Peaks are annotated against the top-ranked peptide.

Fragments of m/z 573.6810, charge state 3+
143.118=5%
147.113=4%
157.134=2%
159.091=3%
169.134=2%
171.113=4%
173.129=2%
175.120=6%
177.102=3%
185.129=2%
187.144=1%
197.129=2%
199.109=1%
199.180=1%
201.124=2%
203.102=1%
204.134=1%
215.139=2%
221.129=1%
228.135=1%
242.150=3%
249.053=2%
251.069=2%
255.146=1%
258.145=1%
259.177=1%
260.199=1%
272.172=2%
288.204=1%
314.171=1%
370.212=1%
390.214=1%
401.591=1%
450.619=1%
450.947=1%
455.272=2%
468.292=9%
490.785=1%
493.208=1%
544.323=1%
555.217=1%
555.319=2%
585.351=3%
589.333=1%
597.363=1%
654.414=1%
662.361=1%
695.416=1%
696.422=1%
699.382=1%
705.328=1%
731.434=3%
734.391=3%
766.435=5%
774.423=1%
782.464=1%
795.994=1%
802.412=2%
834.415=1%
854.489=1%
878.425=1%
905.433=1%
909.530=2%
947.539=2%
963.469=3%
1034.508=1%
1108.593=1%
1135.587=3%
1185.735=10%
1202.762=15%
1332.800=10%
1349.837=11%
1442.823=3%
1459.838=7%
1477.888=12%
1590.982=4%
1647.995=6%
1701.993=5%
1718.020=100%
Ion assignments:
y1	175.12
y2	288.20
y10	1202.76
y11	1349.84
y12	1477.89
y13	1590.98
y13^2+	795.99
y14	1648.00
b3	242.15
b4	370.21
y10-NH3	1185.74
y11-NH3	1332.80
Assignment: AGLQFPVGRVHRLLR [99%]
Modified residues: none | Calculated monoisotopic mass: 1718.0216 Da | Precursor neutral mass: 1718.021 Da | Stretches of unproven order: P6-L13

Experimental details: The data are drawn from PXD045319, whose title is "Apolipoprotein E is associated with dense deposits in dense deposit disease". Sample: Homo sapiens. The sample: material: laser-microdissected glomeruli (FFPE kidney biopsy); clinical group: C3 glomerulonephritis. Proteolytic enzyme: trypsin.